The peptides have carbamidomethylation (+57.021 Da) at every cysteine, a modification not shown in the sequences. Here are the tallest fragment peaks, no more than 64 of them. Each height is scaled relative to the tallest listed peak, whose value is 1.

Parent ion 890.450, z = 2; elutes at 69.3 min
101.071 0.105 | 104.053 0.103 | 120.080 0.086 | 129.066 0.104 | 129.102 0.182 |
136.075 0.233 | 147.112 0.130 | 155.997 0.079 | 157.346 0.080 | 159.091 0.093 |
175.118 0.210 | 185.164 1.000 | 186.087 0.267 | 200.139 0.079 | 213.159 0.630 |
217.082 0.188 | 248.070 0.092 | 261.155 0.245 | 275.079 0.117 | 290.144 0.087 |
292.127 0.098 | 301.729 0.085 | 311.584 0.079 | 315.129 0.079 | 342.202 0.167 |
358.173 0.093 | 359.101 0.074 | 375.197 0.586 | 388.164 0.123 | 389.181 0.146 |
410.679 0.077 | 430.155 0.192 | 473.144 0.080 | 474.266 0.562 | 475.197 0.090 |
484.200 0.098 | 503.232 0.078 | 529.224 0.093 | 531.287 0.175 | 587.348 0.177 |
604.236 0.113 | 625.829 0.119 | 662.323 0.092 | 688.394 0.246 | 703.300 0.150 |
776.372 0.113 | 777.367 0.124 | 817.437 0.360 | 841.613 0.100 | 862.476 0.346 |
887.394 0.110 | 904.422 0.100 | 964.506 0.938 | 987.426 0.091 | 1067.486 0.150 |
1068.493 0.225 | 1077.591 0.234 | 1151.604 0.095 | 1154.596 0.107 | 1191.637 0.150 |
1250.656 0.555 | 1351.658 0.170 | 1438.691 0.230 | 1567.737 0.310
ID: LVESCNIFETIVNNK (high, 99%)
Molecular formula: C77H126N20O26S
Theoretical neutral mass: 1778.8873 Da
Bonds covered: 13 of 14
Protein match: Guanine nucleotide-binding protein subunit alpha-12-like (LOC116298423, A0A6P8I5V9)
Position in protein: 247-261
Measured neutral mass: 1778.885 Da
Residues the ladder does not order: L1-V2
Ion assignments: 147.112 -> y1 | 261.155 -> y2 | 375.197 -> y3 | 474.266 -> y4 | 587.348 -> y5 | 688.394 -> y6 | 817.437 -> y7 | 964.506 -> y8 | 1077.591 -> y9 | 1191.637 -> y10 | 1351.658 -> y11 | 1438.691 -> y12 | 1567.737 -> y13 | 213.159 -> b2 | 342.202 -> b3 | 703.300 -> b6 | 129.102 -> y1-H2O | 358.173 -> y3-NH3 | 185.164 -> a2 | 217.082 -> int ES | 248.070 -> int SC | 275.079 -> int CN | 388.164 -> int CNI | 475.197 -> int SCNI | 120.080 -> imm F

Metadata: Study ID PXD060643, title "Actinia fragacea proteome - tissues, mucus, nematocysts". The sample was prepared from Actinia fragacea. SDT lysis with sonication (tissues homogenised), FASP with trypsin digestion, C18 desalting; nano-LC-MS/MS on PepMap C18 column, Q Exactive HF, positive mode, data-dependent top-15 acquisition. Conditions of this sample: material: nematocysts; extract: SDT buffer protein extract, trypsin digest. Enzyme used for proteolysis: trypsin. The spectra were recorded on Q Exactive HF.